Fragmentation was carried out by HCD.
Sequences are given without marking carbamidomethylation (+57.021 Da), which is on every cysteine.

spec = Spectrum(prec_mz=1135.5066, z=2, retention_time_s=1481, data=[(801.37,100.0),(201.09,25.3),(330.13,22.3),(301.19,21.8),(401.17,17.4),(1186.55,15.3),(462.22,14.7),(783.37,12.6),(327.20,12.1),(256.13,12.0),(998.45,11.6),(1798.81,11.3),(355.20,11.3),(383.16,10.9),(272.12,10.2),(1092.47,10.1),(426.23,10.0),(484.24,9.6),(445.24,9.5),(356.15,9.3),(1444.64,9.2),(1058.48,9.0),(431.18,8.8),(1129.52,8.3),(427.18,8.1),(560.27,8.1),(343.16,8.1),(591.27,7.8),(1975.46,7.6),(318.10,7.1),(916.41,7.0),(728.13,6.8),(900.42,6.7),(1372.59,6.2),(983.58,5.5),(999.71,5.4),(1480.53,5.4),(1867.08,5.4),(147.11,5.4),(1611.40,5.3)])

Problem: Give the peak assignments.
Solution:
147.11,y1
301.19,y3
445.24,y5
560.27,y6
801.37,y9
916.41,y10
1058.48,y12
1129.52,y13
1186.55,y14
1444.64,y16
1798.81,y20
201.09,b2
330.13,b3
401.17,b4
783.37,y9-H2O
383.16,b4-H2O
256.13,int. APS
272.12,int. EAA
355.20,int. PSAV
484.24,int. PSAVE

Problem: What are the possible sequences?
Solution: AEEAAPSAVEEGAAADPGSDGSPGK (prob. 0.99)

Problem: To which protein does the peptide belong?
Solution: Alpha-adducin (ADD1, P35611), residues 689 to 713.